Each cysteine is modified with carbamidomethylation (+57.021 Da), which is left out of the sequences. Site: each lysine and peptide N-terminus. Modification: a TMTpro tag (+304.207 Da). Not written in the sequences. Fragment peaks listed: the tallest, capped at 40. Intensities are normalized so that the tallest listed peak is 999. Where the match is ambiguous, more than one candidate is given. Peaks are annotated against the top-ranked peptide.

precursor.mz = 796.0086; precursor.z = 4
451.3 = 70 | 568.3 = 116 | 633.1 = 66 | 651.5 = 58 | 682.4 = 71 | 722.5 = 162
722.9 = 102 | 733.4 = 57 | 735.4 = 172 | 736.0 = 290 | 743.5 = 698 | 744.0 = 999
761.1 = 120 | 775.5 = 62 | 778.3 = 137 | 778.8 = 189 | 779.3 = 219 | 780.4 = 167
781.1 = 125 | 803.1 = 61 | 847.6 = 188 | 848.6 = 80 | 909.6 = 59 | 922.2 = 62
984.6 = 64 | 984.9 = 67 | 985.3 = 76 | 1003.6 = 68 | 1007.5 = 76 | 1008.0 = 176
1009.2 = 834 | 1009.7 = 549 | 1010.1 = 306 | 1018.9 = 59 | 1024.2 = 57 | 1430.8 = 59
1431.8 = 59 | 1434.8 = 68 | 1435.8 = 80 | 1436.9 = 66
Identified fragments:
y1 +K	451.3
y3 +TV	651.5
y5 +PV	847.6
y11²⁺	909.6
y17³⁺	922.2
b5²⁺	568.3
b6²⁺ +E	633.1
b7²⁺ +V	682.4
b13³⁺	778.8
b4-NH3	1003.6
y5 iso1	848.6
Peptide: LLGKDEVTLPLNKPVTVK
Estimated probability: 90%
Elemental formula: C122[13C]28H258N26[15N]8O38 | Theoretical neutral mass: 3180.0003 Da | Error: +1.6 ppm | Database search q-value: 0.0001 | Taxon: Streptomyces formicae | Observed mass: 3180.005 Da

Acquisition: The origin of the sample is Streptomyces formicae. The sample: material: whole-cell biomass; medium: SFM agar; time: 5 days growth. The proteins had been digested by trypsin. Instrument used: Orbitrap Eclipse. Fragmentation used: CID. Low-resolution MS/MS; allow 0.5 m/z on fragment masses.